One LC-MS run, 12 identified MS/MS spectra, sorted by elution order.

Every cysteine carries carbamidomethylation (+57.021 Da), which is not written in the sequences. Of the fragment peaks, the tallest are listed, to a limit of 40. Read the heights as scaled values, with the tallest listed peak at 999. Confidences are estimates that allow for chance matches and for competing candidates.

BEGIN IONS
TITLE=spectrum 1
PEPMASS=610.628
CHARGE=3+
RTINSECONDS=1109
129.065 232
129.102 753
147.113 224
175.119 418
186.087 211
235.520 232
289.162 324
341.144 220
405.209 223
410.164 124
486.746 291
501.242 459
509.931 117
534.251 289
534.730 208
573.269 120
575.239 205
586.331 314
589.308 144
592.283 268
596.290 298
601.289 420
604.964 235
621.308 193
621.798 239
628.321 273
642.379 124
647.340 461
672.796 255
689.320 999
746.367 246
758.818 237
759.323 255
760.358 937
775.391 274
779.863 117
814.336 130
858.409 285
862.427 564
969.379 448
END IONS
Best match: SSERDQLRPGDESTPR
How sure: 0.90
Formula: C72H120N26O30
Calculated mass: 1828.8664 Da
Matched intensity: 16%
Source protein: Capping protein-inhibiting regulator of actin dynamics (CRACD, Q6ZU35)
Protein's organism: Homo sapiens
Peak annotations:
175.12,y1+
486.75,b8++
575.24,b5+
604.96,parent-NH3+++
621.31,b11++
628.32,y11++
779.86,b14++
858.41,y8+

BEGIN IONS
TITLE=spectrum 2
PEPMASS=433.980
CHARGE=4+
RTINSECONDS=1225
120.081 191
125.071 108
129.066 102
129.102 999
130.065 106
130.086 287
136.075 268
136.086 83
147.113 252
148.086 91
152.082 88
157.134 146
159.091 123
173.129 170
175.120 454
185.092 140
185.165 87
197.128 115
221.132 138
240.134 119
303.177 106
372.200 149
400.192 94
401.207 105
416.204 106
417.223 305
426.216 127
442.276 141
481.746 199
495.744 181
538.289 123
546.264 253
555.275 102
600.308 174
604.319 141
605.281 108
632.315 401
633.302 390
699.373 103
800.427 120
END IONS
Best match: NRTPYVTTTVSAHSAK
How sure: 0.90
Formula: C74H121N23O25
Calculated mass: 1731.8904 Da
Matched intensity: 40%
Peak annotations:
129.10,y1-H2O+
130.09,y1-NH3+
136.08,immonium Y
147.11,y1+
148.09,y4+++
372.20,b3+
600.31,y6+
604.32,a5+
632.32,b5+
699.37,y7+
800.43,y8+

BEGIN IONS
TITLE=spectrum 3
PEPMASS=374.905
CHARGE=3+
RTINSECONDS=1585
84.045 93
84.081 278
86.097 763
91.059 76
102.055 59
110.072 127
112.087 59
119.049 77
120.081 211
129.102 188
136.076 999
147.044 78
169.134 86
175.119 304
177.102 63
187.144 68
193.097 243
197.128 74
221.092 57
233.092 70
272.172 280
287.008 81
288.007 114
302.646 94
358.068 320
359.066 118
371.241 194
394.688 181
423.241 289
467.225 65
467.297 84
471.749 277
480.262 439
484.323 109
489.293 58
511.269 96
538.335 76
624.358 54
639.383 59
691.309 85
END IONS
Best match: KPVAAATIVPR
How sure: 0.99
Formula: C51H91N15O13
Calculated mass: 1121.6921 Da
Matched intensity: 32%
Source protein: NAC-alpha domain-containing protein 1 (NACAD, O15069)
Protein's organism: Homo sapiens
Peak annotations:
84.08,immonium K-NH3
86.10,immonium L/I
112.09,immonium R-NH3
175.12,y1+
272.17,y2+
371.24,y3+
467.30,b5+
484.32,y4+
489.29,y10-NH3++
538.34,b6+
639.38,b7+

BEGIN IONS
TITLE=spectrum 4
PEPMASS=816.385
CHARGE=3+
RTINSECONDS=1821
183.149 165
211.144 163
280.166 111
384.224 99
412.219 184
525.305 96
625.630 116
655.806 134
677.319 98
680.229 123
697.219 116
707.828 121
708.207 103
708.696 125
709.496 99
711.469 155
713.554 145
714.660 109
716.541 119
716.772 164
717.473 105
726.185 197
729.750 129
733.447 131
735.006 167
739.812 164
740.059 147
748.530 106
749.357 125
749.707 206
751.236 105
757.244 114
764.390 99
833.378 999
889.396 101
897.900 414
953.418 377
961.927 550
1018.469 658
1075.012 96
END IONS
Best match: GGSPIIQEPEEPSEHREESSPR
How sure: 0.90
Formula: C101H159N31O40
Calculated mass: 2446.1361 Da
Matched intensity: 55%
Source protein: Ankyrin-2 (ANK2, Q01484)
Protein's organism: Homo sapiens
Peak annotations:
183.15,int. PI-CO
211.14,int. PI
384.22,a5+
412.22,b5+
525.31,b6+
655.81,y11++
749.36,y19+++
764.39,b8-H2O+
833.38,y14++
897.90,y15++
953.42,y16-NH3++
961.93,y16++
1018.47,y17++
1075.01,y18++

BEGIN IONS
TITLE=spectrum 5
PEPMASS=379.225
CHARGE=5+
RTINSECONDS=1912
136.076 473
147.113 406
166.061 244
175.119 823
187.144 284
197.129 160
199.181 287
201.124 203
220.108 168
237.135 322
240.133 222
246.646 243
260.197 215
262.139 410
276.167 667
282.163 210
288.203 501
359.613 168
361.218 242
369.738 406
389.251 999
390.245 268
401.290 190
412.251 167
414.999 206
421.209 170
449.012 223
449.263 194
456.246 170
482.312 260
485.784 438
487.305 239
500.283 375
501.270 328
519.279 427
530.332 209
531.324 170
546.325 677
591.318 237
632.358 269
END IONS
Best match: VHLRPLKLDSTLEKDK
How sure: 0.90
Formula: C84H146N24O25
Calculated mass: 1891.0891 Da
Matched intensity: 17%
Source protein: Mitochondrial inner membrane m-AAA protease component AFG3L2 (AFG3L2, Q9Y4W6)
Protein's organism: Homo sapiens
Peak annotations:
147.11,y1+
237.14,b2+
262.14,y2+
501.27,y4-H2O+
519.28,y4+
632.36,y5+

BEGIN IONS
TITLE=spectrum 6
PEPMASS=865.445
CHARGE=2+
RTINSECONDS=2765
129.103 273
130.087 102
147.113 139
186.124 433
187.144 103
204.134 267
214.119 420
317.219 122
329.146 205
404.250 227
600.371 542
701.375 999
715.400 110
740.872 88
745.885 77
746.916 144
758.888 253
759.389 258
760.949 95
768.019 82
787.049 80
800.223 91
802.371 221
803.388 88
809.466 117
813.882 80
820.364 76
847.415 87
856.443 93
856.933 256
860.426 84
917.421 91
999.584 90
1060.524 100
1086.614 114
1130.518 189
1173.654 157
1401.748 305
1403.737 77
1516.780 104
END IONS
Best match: NVDPMSSGKVDPVSLGK
How sure: 0.99
Formula: C73H124N20O26S
Calculated mass: 1728.8716 Da
Matched intensity: 76%
Source protein: G protein-regulated inducer of neurite outgrowth 1 (GPRIN1, Q7Z2K8)
Protein's organism: Homo sapiens
Peak annotations:
129.10,y1-H2O+
130.09,y1-NH3+
147.11,y1+
186.12,a2+
204.13,y2+
214.12,b2+
317.22,y3+
329.15,b3+
404.25,y4+
600.37,y6+
701.38,y14++
715.40,y7+
758.89,y15++
759.39,y15++ isotope
856.44,parent-H2O++
856.93,parent-NH3++
999.58,y10+
1086.61,y11+
1130.52,b11+
1173.65,y12+
1401.75,y14+
1516.78,y15+

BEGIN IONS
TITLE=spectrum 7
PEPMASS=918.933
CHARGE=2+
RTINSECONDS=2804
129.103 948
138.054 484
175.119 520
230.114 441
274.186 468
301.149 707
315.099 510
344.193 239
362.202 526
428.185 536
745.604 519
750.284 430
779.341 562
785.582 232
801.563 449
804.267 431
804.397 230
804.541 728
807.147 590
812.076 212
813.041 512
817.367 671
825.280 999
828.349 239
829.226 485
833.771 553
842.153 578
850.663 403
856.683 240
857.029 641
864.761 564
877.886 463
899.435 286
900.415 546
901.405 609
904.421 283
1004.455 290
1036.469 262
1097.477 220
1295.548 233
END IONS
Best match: TQALQNTM(+15.99)QEWTDVR
How sure: 0.90
Formula: C76H121N23O28S
Calculated mass: 1835.8472 Da
Matched intensity: 14%
Peak annotations:
175.12,y1+
230.11,b2+
274.19,y2+
301.15,b3+
904.42,b8+
1295.55,y10+

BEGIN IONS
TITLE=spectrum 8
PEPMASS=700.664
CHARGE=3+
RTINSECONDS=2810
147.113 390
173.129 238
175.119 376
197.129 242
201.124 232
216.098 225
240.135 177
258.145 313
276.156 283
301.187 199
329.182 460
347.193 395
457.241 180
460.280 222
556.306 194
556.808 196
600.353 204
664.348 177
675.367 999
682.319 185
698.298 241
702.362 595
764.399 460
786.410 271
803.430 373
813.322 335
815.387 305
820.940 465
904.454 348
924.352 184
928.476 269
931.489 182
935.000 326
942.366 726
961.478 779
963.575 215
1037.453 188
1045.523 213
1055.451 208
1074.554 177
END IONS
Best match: (-17.03)-QLDDKDDEINQQSQLAEK
How sure: 0.99
Formula: C86H138N24O37
Calculated mass: 2098.9655 Da
Matched intensity: 52%
Peak annotations:
147.11,y1+
197.13,a2+
216.10,int. QS
258.15,y2-H2O+
276.16,y2+
329.18,y3-H2O+
347.19,y3+
457.24,y8-H2O++
460.28,y4+
675.37,y6+
698.30,b6+
786.41,y7-NH3+
803.43,y7+
813.32,b7+
924.35,b8-H2O+
931.49,y8+
942.37,b8+
1037.45,b9-H2O+
1045.52,y9+
1055.45,b9+

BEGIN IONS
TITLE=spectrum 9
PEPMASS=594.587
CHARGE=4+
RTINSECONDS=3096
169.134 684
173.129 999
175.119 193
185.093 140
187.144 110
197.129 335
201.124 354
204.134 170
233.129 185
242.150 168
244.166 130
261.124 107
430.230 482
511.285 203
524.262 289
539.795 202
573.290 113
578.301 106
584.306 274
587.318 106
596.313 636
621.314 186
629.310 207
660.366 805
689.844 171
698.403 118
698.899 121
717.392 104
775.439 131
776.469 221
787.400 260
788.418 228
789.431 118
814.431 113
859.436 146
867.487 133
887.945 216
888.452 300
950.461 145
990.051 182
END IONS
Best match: TVPVPSGKVDPVSLGKAEAIPEGK
How sure: 0.90
Formula: C106H179N27O34
Calculated mass: 2374.3108 Da
Matched intensity: 37%
Source protein: G protein-regulated inducer of neurite outgrowth 1 (GPRIN1, Q7Z2K8)
Protein's organism: Homo sapiens
Peak annotations:
173.13,a2+
201.12,b2+
204.13,y2+
430.23,y4+
584.31,int. PSGKVD
660.37,y20+++
698.40,y14++
698.90,y14++ isotope
814.43,y8+
990.05,y20++

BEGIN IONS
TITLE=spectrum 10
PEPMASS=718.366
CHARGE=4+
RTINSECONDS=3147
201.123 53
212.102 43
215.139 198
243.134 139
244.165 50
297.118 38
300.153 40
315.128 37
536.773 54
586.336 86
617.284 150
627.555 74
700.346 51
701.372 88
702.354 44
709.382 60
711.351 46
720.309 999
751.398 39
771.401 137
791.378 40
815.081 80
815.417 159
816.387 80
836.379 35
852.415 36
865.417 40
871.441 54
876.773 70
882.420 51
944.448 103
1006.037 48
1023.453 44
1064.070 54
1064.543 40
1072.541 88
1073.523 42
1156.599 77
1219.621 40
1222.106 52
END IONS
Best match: LEGQMGEDGNSIKVNLIKQDDGGSPIR
How sure: 0.90
Formula: C119H200N36O44S
Calculated mass: 2869.4240 Da
Matched intensity: 41%
Peak annotations:
215.14,a2+
243.13,b2+
297.12,int. EGQ-H2O
300.15,b3+
315.13,int. EGQ
536.77,y10++
586.34,y6+
709.38,y20+++
771.40,y22+++
815.08,y23+++
815.42,y23+++ isotope
816.39,y8+
876.77,y25+++
944.45,y9+
1072.54,y10+
1156.60,y22++
1222.11,y23++

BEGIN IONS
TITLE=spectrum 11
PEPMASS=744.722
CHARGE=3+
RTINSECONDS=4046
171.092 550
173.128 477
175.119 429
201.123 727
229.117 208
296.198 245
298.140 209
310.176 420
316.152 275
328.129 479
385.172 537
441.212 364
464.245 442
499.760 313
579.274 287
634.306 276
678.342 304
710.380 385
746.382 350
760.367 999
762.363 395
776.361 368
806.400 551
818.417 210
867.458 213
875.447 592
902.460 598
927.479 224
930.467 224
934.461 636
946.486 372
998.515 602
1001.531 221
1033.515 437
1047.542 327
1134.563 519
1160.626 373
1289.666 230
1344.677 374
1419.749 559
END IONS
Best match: LSLDPATDPDININSIKDYK
How sure: 0.90
Formula: C98H158N24O35
Calculated mass: 2231.1321 Da
Matched intensity: 30%
Source protein: Protocadherin gamma-B6 (PCDHGB6, Q9Y5F9)
Protein's organism: Homo sapiens
Peak annotations:
173.13,a2+
201.12,b2+
296.20,b3-H2O+
298.14,int. SLD-H2O
310.18,y2+
316.15,int. SLD
385.17,int. DPAT
710.38,y12++
818.42,y14++
867.46,y7+
902.46,y16++
1419.75,y12+
Further peaks fit a co-eluting peptide: VAQKELEEAVTSALQQETEK [z=3] - y5+ 634.31, y6+ 762.36, y7+ 875.45, b8+ 927.48, y8+ 946.49, b9+ 998.52, y9+ 1033.52, y10+ 1134.56

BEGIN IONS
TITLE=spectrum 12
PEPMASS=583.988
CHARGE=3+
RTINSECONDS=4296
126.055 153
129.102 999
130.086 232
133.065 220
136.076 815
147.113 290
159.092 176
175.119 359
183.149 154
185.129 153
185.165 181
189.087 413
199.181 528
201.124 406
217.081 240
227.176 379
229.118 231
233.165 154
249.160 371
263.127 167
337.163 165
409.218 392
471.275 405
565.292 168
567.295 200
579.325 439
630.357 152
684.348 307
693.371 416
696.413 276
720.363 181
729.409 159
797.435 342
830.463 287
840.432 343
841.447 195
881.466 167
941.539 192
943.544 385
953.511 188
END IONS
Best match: LYAQHALIFNGLFSR
How sure: 0.98
Formula: C83H124N22O20
Calculated mass: 1748.9362 Da
Matched intensity: 35%
Source protein: Glypican-2 (GPC2, Q8N158)
Protein's organism: Homo sapiens
Peak annotations:
136.08,immonium Y
175.12,y1+
249.16,a2+
337.16,int. AQH
409.22,y3+
579.33,y5+
684.35,b6+
693.37,y6+
797.44,b7+
840.43,y7+
953.51,y8+

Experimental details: Organisms in this study: Homo sapiens and Mus musculus. Sample details: strain: hiPSC-derived induced neurons; material: induced neurons; time: 3 weeks; extract: postsynaptic density fraction. The digestion used trypsin. Which instrument and fragmentation? Q Exactive and HCD.